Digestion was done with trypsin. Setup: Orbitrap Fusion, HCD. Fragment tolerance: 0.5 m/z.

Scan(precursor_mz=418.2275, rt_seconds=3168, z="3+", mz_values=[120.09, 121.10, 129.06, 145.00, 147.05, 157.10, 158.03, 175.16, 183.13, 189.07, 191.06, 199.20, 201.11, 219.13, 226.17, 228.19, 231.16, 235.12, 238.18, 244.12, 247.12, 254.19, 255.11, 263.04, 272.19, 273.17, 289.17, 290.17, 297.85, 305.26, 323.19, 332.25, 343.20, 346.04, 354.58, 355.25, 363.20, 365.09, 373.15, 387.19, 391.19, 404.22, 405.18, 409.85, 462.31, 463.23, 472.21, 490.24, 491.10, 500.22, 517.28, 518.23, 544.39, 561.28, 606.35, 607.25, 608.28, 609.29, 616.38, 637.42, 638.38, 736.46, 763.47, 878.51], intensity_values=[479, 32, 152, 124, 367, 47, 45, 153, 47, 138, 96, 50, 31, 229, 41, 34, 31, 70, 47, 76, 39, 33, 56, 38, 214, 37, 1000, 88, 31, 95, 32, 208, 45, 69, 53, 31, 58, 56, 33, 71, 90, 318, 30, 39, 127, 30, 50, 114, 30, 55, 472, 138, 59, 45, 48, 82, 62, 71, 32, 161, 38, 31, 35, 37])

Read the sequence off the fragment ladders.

Precursor: m/z 418.2275; charge: 3+; neutral mass: 1251.661 Da.

y series | from C-terminus | start H2O + H+ (19.018):
y1 175.16: +156.14 = R
y2 289.17: +114.01 = N
y3 404.22: +115.05 = D
y4 517.28: +113.06 = L/I
y5 616.38: +99.10 = V
y6 763.47: +147.09 = F
y7 878.51: +115.04 = D
Beyond the last y ion, up to the whole peptide (MH+): 374.16 = residues not identified by this step

Stepping through the b ions from the N-terminus, beginning from a proton (1.007):
b2 247.12: +246.11 = maybe D + M, or F + V, or M(+15.99) + V; order not shown
b4 490.24: +243.12 = maybe D + K/Q, or E + N, or G + W, or R + S; order not shown
b5 637.42: +147.18 = F
b6 736.46: +99.04 = V

Between the cleavages of b 247.12 and y 878.51, by the precursor mass: 128.05 = K/Q

Partial sequence: [gap 246.11](K/Q)DFVLDNR. Read L as L or I.

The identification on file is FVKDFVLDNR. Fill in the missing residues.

246.11 = FV (calculated 246.137)
The whole peptide comes to 1251.661 Da, against 1251.661 measured.

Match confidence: 99%
Fragment ions: y1 = 175.16; y2 = 289.17; y3 = 404.22; y4 = 517.28; y5 = 616.38; y6 = 763.47; y7 = 878.51; b2 = 247.12; b4 = 490.24; b5 = 637.42; b6 = 736.46; y1-H2O = 157.10; y2-NH3 = 272.19; y3-NH3 = 387.19; y4-NH3 = 500.22; a2 = 219.13; a4 = 462.31; imm(F) = 120.09; y3 iso1 = 405.18; b4 iso1 = 491.10; y4 iso1 = 518.23; b5 iso1 = 638.38